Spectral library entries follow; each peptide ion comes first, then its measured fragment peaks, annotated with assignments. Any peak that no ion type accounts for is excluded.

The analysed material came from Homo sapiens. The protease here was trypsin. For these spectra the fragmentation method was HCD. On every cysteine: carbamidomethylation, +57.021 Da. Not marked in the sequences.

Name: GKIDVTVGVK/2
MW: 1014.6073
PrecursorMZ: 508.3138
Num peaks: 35
129.103 100 y1-H2O
130.087 8 y1-NH3
147.114 12 y1
168.114 3 b2-H2O
169.098 15 b2-NH3
173.130 2 internal-VT-CO
183.115 3 internal-VT-H2O
186.125 56 b2
201.124 4 internal-VT
215.105 1 internal-DV
229.119 2 internal-ID
246.183 5 y2
258.147 4 internal-TVG
271.215 4 a3
281.199 19 b3-H2O
282.183 2 b3-NH3
298.142 6 internal-DVT-H2O
299.210 18 b3
303.205 27 y3
316.155 3 internal-DVT
328.190 2 internal-IDV
357.216 5 b7²⁺
396.227 1 b4-H2O
397.211 6 b4-NH3
402.274 14 y4
414.237 4 b4
429.240 2 internal-IDVT
456.287 2 internal-KIDV
503.322 16 y5
513.306 3 b5
584.383 2 y6-H2O
602.392 28 y6
717.419 58 y7
770.452 2 b8
830.504 55 y8
P(correct): 0.99

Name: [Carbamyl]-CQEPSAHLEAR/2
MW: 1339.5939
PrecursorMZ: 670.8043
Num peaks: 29
133.043 14 Imm-C(cam)
175.119 19 y1
176.049 14 a1
204.044 27 b1
230.113 4 internal-QE-CO
240.098 3 internal-QE-H2O
246.156 20 y2
258.109 12 internal-QE
313.174 4 y5²⁺
315.076 9 b2-NH3
332.103 12 b2
375.199 7 y3
392.209 3 y7²⁺
393.189 6 internal-PSAH
440.735 20 y8²⁺
461.146 3 b3
488.283 10 y4
496.253 6 y9-H2O²⁺
506.271 4 internal-PSAHL
625.342 16 y5
635.318 4 internal-PSAHLE
696.377 7 y6
783.412 10 y7
863.440 5 y8-NH3
880.464 100 y8
991.498 4 y9-H2O
1009.507 16 y9
1120.539 4 y10-NH3
1137.567 9 y10
P(correct): 0.99